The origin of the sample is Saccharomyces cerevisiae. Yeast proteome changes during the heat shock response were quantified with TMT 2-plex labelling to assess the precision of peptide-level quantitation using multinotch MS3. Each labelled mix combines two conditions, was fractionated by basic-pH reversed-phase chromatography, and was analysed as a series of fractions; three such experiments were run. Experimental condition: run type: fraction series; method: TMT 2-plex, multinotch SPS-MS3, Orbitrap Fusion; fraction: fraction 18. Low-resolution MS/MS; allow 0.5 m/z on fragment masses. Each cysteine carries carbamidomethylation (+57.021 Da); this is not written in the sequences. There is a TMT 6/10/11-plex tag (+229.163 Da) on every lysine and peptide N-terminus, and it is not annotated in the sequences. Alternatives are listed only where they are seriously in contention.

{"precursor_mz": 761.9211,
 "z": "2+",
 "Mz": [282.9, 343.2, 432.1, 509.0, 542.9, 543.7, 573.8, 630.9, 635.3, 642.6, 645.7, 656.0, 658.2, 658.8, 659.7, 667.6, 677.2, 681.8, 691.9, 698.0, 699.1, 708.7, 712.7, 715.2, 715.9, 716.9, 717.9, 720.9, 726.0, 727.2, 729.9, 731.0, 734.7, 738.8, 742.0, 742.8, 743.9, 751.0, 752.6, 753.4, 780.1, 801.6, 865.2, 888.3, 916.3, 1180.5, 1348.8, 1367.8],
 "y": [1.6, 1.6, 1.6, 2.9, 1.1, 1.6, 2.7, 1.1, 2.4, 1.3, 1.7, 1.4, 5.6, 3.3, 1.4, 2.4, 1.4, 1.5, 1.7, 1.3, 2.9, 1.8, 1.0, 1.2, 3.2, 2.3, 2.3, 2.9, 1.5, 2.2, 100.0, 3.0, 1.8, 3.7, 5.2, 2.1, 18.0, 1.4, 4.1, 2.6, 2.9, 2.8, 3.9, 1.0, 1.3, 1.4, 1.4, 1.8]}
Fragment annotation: nothing assigned
Ranked matches: no reliable match
Observed mass: 1521.828 Da